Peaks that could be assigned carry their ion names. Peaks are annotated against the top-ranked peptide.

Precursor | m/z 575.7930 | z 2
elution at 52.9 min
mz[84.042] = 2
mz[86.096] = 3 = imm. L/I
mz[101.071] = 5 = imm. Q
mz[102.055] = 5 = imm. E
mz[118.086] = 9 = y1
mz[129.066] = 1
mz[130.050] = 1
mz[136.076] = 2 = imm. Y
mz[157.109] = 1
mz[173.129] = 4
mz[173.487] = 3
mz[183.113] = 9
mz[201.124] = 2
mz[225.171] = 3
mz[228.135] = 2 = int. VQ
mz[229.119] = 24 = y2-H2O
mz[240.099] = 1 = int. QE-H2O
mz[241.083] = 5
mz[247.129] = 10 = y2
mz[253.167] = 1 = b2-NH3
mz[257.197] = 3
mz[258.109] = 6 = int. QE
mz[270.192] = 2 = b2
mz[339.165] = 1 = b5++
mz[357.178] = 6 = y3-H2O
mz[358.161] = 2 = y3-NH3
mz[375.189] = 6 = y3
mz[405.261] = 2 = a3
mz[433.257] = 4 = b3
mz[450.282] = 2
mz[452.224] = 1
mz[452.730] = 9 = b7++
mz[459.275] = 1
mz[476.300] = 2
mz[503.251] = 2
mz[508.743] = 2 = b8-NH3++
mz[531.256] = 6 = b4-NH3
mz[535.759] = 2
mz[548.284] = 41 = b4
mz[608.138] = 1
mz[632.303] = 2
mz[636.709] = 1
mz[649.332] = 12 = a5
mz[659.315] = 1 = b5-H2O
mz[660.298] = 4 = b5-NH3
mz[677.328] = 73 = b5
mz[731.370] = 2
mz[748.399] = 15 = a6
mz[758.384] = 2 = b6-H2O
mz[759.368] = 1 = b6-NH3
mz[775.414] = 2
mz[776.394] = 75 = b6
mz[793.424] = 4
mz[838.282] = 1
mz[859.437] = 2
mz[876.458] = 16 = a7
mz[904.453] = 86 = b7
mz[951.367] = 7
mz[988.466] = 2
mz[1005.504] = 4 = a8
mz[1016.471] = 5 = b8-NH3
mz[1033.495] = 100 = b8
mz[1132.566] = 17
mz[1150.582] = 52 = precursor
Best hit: RLYDEVQEV (0.99)
Formula: C50H79N13O18
Theoretical neutral mass: 1149.5666 Da
Precursor mass error: +4.2 ppm
Taxon: Homo sapiens
Observed mass: 1149.571 Da
Stretches of unproven order: R1-L2

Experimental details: The biological source of the sample is Homo sapiens. The sample: run type: fraction series; strain: SK-N-MC expressing HLA-A*02:01; material: cells; health: Ewing sarcoma; treatment: untreated; extract: HLA class I peptides (bb7.2 immunoprecipitation); fraction: 6. Was there a digestion step? No, the peptides were measured without protease treatment. Data were collected on Orbitrap Fusion.